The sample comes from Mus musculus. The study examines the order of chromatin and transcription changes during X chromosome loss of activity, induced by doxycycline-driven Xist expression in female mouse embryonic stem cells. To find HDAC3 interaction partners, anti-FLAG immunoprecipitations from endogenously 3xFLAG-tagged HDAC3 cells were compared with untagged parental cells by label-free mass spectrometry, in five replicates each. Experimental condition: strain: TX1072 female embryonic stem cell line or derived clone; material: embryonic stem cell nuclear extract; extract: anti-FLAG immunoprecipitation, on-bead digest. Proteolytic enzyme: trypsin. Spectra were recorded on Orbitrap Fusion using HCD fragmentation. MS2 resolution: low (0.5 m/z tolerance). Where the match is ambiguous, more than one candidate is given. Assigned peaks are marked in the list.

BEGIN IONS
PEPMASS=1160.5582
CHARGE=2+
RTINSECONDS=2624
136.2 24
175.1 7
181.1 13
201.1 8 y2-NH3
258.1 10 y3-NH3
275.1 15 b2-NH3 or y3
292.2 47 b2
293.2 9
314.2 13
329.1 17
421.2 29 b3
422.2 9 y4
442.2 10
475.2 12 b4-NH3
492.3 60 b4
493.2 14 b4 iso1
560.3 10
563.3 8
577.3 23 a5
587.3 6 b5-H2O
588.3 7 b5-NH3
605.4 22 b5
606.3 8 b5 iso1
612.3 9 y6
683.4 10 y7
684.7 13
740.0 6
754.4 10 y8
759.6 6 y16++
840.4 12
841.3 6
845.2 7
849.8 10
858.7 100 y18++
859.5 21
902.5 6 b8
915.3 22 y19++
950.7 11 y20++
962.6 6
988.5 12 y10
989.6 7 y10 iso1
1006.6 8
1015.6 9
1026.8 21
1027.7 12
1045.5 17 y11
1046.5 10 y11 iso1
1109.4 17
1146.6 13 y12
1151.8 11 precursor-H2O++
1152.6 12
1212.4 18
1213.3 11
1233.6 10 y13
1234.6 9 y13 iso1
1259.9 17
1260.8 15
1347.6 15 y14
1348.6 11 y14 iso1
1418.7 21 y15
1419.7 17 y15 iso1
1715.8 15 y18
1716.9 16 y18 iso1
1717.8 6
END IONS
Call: YQEALPTVANSTGPHAASCFGAK
Probability correct: 99%
Share of listed intensity explained: 65%
Precursor neutral mass: 2319.102 Da